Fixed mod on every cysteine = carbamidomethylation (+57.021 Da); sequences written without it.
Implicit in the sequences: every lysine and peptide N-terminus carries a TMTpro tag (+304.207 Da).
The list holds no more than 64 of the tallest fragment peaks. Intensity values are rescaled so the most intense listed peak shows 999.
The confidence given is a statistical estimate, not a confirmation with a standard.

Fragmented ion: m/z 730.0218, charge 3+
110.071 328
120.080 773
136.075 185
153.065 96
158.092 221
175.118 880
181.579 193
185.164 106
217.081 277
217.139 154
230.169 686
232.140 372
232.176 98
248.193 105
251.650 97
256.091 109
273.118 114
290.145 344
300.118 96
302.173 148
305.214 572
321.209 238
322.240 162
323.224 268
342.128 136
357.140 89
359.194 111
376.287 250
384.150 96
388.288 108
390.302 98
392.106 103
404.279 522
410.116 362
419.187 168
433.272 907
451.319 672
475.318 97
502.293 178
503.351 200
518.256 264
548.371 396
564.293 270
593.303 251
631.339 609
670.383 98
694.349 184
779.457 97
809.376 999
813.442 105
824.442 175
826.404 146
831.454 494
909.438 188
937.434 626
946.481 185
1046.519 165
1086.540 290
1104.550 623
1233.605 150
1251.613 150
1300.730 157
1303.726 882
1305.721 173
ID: QCTDQFGTDTVLVEDR, very strong
Mods: only the fixed ones
Mass error: -0.1 ppm
Explained intensity: 51%
Backbone bonds with an ion: 13 of 15
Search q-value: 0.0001
Species: Mus musculus
Order taken from the database: G7-T8, T10-V11
Fragment annotation: 175.118: y_1 | 290.145: y_2 | 419.187: y_3 | 518.256: y_4 | 631.339: y_5 | 831.454: y_7 | 946.481: y_8 | 1104.550: y_10 | 1251.613: y_11 | 433.272: b_1 | 593.303: b_2 | 694.349: b_3 | 809.376: b_4 | 937.434: b_5 | 158.092: y_1-NH3 | 273.118: y_2-NH3 | 813.442: y_7-H2O | 1086.540: y_10-H2O | 1233.605: y_11-H2O | 909.438: a_5 | 217.081: internal TD | 120.080: imm(F) | 305.214: whole tag

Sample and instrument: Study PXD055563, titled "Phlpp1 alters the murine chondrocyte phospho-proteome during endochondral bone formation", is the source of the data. Taxonomy: Mus musculus. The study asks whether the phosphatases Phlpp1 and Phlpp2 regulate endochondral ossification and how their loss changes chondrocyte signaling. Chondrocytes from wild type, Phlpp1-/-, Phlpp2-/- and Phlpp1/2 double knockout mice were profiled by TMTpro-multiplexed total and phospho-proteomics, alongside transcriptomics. Sample conditions: material: chondrocytes; extract: total protein (unenriched); fraction: 11. The digesting enzyme was trypsin. Instrument for these spectra: Orbitrap Fusion Lumos.